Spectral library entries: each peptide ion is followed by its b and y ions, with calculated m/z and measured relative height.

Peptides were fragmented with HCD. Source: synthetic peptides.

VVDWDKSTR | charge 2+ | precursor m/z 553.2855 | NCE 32
907.427=100 y7; 454.217=61 y7 2+; 503.751=52 y8 2+; 606.321=31 y5; 792.400=31 y6
491.294=29 y4; 396.704=25 y6 2+; 199.144=25 b2; 314.171=16 b3; 363.199=12 y3
1006.495=9 y8; 175.119=5 y1; 276.167=3 y2; 615.277=2 b5; 500.250=1 b4
303.664=1 y5 2+; 246.150=1 y4 2+

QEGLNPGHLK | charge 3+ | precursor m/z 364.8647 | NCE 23
551.330=100 y5; 276.169=87 y5 2+; 418.243=34 y8 2+; 333.190=34 y6 2+; 454.277=18 y4
665.373=15 y6; 147.113=14 y1; 428.214=13 b4; 397.256=9 y3; 260.197=8 y2
258.108=8 b2; 542.257=7 b5; 482.764=3 y9 2+

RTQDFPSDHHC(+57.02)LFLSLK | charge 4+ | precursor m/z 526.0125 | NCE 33
501.242=100 b4; 727.366=36 y12 2+; 648.310=15 b5; 678.840=12 y11 2+; 577.811=12 y9 2+
147.113=11 y1; 485.247=10 y12 3+; 386.215=9 b3; 347.229=8 y3; 258.156=6 b2
1017.555=6 y8; 260.197=5 y2; 880.496=5 y7; 607.381=4 y5; 509.281=4 y8 2+
460.313=4 y4; 720.465=3 y6; 251.124=3 b4 2+; 635.324=3 y10 2+; 800.901=2 y13 2+
193.611=1 b3 2+; 534.270=1 y13 3+; 691.289=1 b11 2+; 1154.614=1 y9; 1356.673=1 y11
461.195=1 b11 3+; 440.752=1 y7 2+